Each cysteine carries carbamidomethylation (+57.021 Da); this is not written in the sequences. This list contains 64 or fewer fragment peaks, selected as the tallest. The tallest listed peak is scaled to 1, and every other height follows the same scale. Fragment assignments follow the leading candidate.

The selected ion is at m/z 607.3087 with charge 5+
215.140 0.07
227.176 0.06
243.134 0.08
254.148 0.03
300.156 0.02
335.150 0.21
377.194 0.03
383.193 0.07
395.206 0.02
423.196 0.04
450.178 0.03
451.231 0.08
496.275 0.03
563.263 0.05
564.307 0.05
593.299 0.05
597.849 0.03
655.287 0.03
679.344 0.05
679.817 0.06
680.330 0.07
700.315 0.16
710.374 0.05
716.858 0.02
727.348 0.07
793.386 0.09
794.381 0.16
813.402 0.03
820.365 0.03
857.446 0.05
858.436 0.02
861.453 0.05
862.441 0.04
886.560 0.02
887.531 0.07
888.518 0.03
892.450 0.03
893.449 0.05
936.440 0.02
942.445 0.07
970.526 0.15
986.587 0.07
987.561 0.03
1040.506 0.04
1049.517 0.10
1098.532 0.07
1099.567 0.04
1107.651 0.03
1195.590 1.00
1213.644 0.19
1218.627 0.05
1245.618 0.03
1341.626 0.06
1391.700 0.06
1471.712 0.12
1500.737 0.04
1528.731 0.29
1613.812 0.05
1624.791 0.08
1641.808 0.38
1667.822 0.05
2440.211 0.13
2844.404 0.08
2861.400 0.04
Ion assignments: 1195.590 is y10; 1641.808 is b17; 1528.731 is b16; 335.150 is y2; 700.315 is y5; 2440.211 is y23; 1624.791 is b17-NH3; 243.134 is int. LE; 2844.404 is y27-H2O; 1098.532 is y9; 383.193 is int. PGVE; 942.445 is y7; 215.140 is int. LE-CO; 1391.700 is y12; 593.299 is b6; 563.263 is y4; 1613.812 is a17; 1500.737 is a16; 423.196 is int. EVGH; 254.148 is int. VPG; 496.275 is int. PGVEL; 813.402 is y6; 450.178 is y3; 300.156 is b3
Shortlist:
* GLEVGHPGGFPHSQGALPVPGVELHLDCR: 0.90
Formula: C134H206N40O39S
Theoretical neutral mass: 3031.5087 Da
Explained intensity: 57%
Backbone bonds with an ion: 12 of 28
From protein: Thrombospondin-4-B (thbs4b, Q8JGW0)
Protein positions: 127-155
Precursor neutral mass: 3031.507 Da

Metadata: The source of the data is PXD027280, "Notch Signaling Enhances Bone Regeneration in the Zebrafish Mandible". Species of origin: Danio rerio. Conditions of this sample: material: regenerating mandible tissue. The peptides come from proteins digested with trypsin. Instrument = Q Exactive HF. Charge deconvolution was applied to those fragments whose charge was readable.